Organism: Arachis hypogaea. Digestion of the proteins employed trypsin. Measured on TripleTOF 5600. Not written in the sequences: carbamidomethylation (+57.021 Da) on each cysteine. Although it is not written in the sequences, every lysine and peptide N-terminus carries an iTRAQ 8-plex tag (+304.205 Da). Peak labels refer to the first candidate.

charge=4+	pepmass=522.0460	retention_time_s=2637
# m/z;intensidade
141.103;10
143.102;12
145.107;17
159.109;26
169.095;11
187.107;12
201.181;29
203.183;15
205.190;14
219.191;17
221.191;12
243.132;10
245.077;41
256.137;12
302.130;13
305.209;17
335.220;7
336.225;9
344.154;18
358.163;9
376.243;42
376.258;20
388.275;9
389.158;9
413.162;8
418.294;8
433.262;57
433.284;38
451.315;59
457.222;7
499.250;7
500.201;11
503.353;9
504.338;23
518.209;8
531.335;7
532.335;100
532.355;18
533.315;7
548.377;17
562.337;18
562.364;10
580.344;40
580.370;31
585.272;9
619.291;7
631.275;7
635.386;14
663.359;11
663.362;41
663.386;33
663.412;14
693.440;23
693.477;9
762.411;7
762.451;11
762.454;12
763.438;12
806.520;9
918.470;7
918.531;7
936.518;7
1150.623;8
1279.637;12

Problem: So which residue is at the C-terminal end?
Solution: The residue is lysine (K).

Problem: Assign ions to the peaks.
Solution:
y1: 451.315
y2: 580.370
y3: 693.440
y4: 806.520
b1: 376.243
b2: 433.262
b3: 532.335
b4: 663.386
b5: 762.451
b7: 936.518
b9: 1150.623
b10: 1279.637
y2-18: 562.337
y5-17: 918.531
a3: 504.338
int(SVD): 302.130
whole tag: 305.209

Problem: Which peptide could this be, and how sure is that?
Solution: AGVMVSSVDELIEK
Reliability: 0.99

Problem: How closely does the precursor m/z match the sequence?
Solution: The expected m/z is 522.0485, making the error -4.8 ppm.

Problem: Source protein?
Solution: Electron transfer flavoprotein alpha/beta-subunit N-terminal domain-containing protein (Ahy_B09g098079, A0A444XQN2), residues 296 to 309 (other genes whose proteins hold it: 1).

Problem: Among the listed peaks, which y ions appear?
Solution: y1, y2, y3 and y4.

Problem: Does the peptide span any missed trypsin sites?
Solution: It has none.